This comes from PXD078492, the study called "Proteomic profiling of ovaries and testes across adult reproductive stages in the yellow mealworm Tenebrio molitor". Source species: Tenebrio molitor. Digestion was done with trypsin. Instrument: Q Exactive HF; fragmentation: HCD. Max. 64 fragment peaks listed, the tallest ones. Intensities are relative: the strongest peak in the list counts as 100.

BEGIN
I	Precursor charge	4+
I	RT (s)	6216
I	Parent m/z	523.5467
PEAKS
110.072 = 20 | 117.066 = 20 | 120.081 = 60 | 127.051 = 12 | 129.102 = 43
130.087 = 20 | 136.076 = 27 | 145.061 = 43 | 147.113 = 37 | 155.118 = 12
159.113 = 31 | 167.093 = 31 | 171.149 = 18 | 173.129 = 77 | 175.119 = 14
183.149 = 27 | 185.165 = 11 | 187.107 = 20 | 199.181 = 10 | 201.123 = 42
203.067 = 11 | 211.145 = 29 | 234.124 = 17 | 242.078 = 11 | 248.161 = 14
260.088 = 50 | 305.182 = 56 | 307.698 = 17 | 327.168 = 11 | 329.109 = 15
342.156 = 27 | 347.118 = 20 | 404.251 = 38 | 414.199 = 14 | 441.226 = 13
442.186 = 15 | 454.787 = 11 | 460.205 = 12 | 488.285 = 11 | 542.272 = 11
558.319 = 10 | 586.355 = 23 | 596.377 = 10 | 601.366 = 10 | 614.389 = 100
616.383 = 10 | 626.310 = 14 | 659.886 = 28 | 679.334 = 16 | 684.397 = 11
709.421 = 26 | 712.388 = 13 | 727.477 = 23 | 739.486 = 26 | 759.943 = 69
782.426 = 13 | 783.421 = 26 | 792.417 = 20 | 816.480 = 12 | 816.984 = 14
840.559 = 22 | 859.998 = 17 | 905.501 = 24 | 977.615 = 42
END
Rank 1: LSGDSLTVFH[+57.0215]HILPLVGTK [0.85]; or LSGDSLTVFHH[+57.0215]ILPLVGTK [0.05]
Calculated mass: 2090.1524 Da
Matched intensity: 72%
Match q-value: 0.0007
Annotated peaks for the leading candidate:
  110.072 imm(H)
  117.066 internal-SG-CO
  120.081 imm(F)
  127.051 internal-SG-H2O
  129.102 y_1-H2O
  130.087 y_1-NH3
  145.061 internal-SG
  147.113 y_1
  173.129 a_2
  183.149 internal-LP-CO
  201.123 b_2
  203.067 internal-DS
  211.145 internal-LP
  242.078 internal-SGD-H2O
  248.161 y_2
  260.088 internal-SGD
  305.182 y_3
  307.698 y_6++
  342.156 internal-FH[+57.0215]
  347.118 internal-SGDS
  404.251 y_4
  441.226 internal-VFH[+57.0215]
  460.205 b_5
  542.272 internal-TVFH[+57.0215]
  558.319 internal-H[+57.0215]HIL
  586.355 y_10++
  596.377 y_6-H2O
  614.389 y_6
  626.310 b_11++
  659.886 y_11++
  709.421 y_12++
  727.477 y_7
  759.943 y_13++
  816.480 y_14++
  816.984 y_14++ 13C
  840.559 y_8
  859.998 y_15++
  977.615 y_9